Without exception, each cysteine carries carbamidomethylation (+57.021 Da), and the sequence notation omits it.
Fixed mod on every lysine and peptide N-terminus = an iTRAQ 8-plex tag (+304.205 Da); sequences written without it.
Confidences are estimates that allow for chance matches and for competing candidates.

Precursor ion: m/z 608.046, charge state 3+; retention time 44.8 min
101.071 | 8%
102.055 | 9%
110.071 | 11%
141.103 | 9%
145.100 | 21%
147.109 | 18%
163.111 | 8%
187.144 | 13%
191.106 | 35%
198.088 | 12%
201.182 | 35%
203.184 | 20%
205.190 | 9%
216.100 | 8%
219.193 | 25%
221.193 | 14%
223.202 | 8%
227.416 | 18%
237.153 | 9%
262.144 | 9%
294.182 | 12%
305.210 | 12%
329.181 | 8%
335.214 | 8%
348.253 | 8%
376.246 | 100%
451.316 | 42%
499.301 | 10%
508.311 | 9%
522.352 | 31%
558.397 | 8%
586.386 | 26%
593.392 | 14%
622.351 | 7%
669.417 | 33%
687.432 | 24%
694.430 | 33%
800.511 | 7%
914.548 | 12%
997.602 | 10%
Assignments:
451.316: y1
522.352: y2
593.392: y3
694.430: y4
376.246: b1
586.386: b3
687.432: b4
800.511: b5
914.548: b6
669.417: b4-H2O
997.602: b7-H2O
348.253: a1
558.397: a3
329.181: internal-TLN
305.210: whole tag
ID: APITLNTITAAK [very strong]
Modified residues: only the fixed ones
Chemical formula: C68[13C]14H144N20[15N]2O23
Backbone bonds with an ion: 9 of 11
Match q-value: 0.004
Neutral mass: 1821.116 Da
Termini: one end was not made by the enzyme
Residues whose order the peaks leave open: P2-I3, T7-I8

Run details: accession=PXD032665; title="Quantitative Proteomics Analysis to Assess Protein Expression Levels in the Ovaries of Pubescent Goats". Organism(s): Capra hircus. The sample: strain: Anhui white goat; material: ovary; itraq mix: prepubertal and pubertal ovaries. The protein sample was treated with trypsin for digestion. What were the spectra measured on? Q Exactive HF.